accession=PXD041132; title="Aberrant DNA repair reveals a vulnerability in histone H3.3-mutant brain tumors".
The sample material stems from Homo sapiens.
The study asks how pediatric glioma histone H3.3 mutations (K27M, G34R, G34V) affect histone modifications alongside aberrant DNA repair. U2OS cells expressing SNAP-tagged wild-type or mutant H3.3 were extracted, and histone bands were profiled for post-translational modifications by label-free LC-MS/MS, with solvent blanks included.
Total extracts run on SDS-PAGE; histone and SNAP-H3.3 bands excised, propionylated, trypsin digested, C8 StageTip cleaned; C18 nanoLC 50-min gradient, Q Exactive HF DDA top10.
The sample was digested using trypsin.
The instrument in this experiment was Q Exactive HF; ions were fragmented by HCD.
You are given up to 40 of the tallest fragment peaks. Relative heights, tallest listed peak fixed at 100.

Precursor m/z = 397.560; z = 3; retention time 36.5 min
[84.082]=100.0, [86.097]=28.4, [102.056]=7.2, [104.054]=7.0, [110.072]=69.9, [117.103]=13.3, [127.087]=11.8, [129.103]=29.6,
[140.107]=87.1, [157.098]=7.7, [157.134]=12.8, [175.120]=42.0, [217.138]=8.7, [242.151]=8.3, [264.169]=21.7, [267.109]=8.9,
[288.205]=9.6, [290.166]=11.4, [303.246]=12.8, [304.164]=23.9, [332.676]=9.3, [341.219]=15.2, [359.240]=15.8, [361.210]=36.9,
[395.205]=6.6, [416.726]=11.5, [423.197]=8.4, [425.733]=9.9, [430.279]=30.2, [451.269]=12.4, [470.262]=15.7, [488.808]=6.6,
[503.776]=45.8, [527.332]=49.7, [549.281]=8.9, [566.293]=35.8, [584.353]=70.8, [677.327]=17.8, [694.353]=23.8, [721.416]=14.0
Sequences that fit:
  [+56.0262]-KGVEHGPAAIR - 75%
  K[+56.0262]GVEHGPAAIR - 10%
The fragments leave the site open.
Peak identities (top candidate):
[84.082]=100.0 <immonium K-NH3>, [86.097]=28.4 <immonium L/I>, [102.056]=7.2 <immonium E>, [104.054]=7.0 <?>, [110.072]=69.9 <immonium H>, [117.103]=13.3 <?>, [127.087]=11.8 <?>, [129.103]=29.6 <int(GV-CO)>,
[140.107]=87.1 <?>, [157.098]=7.7 <int(GV)>, [157.134]=12.8 <a1>, [175.120]=42.0 <y1>, [217.138]=8.7 <?>, [242.151]=8.3 <b2>, [264.169]=21.7 <y5++>, [267.109]=8.9 <int(EH)>,
[288.205]=9.6 <y2>, [290.166]=11.4 <?>, [303.246]=12.8 <?>, [304.164]=23.9 <b5++>, [332.676]=9.3 <b6++>, [341.219]=15.2 <b3>, [359.240]=15.8 <y3>, [361.210]=36.9 <y7++>,
[395.205]=6.6 <?>, [416.726]=11.5 <?>, [423.197]=8.4 <int(GVEH)>, [425.733]=9.9 <y8++>, [430.279]=30.2 <y4>, [451.269]=12.4 <?>, [470.262]=15.7 <b4>, [488.808]=6.6 <?>,
[503.776]=45.8 <y10++>, [527.332]=49.7 <y5>, [549.281]=8.9 <?>, [566.293]=35.8 <?>, [584.353]=70.8 <y6>, [677.327]=17.8 <?>, [694.353]=23.8 <?>, [721.416]=14.0 <y7>